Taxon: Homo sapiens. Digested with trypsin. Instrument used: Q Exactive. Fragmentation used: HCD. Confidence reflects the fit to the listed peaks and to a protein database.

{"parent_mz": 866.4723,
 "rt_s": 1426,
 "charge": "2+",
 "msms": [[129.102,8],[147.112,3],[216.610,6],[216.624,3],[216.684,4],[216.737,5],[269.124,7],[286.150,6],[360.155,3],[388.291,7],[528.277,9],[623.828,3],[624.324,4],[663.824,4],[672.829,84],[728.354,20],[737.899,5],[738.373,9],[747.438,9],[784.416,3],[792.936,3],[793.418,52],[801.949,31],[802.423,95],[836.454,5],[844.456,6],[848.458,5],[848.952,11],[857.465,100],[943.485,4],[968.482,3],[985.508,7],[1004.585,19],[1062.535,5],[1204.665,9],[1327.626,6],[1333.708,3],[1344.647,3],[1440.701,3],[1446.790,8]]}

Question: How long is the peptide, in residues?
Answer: 14 residues.

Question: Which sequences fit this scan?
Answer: ERLEAQ(+0.98)TRPFDLKK 98%

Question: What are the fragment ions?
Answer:
129.10 y1-H2O
147.11 y1
269.12 b2-NH3
286.15 b2
360.16 int PFD
388.29 y3
528.28 b4
663.82 b11-H2O++
672.83 b11++
728.35 b6
747.44 y6
784.42 b13-H2O++
793.42 b13++
801.95 y13++
857.47 precursor-H2O++
968.48 b8-NH3
985.51 b8
1004.59 y8
1204.67 y10
1327.63 b11-NH3
1333.71 y11
1344.65 b11
1440.70 b12-NH3
1446.79 y12

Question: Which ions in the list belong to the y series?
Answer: y1, y3, y6, y8, y10, y11, y12 and y13.

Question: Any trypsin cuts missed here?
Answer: The peptide has 2, after R2 and K13.

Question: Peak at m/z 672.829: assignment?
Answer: The peak at m/z 672.829 is the ion b11++, which here means the first 11 residues (ERLEAQTRPFD), charge 2+.

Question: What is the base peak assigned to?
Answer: m/z 857.465 is due to precursor-H2O++, that is, the whole peptide after loss of water.